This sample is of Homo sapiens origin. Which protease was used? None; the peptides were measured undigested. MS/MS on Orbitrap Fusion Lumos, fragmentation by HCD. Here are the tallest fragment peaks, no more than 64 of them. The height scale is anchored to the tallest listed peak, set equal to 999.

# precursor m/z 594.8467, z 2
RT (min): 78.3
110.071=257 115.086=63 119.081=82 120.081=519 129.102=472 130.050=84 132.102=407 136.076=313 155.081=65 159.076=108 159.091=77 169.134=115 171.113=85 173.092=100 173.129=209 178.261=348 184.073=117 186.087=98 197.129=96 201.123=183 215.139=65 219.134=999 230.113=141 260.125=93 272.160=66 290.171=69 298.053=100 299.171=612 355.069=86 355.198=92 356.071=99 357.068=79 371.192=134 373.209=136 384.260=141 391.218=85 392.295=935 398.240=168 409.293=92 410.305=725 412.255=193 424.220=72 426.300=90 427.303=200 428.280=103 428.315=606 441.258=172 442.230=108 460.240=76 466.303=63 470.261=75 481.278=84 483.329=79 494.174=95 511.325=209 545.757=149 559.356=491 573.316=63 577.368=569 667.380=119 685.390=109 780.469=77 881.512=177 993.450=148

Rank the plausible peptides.
IGQIVSSITASL
Match probability: 99%

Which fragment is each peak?
132.102 is y1, 171.113 is b2, 201.123 is y2-H2O, 219.134 is y2, 260.125 is internal TAS, 272.160 is y3-H2O, 290.171 is y3, 299.171 is b3, 373.209 is y4-H2O, 384.260 is a4, 391.218 is y4, 398.240 is internal GQIV, 412.255 is b4, 483.329 is a5, 511.325 is b5, 667.380 is b7-H2O, 685.390 is b7, 780.469 is b8-H2O, 881.512 is b9-H2O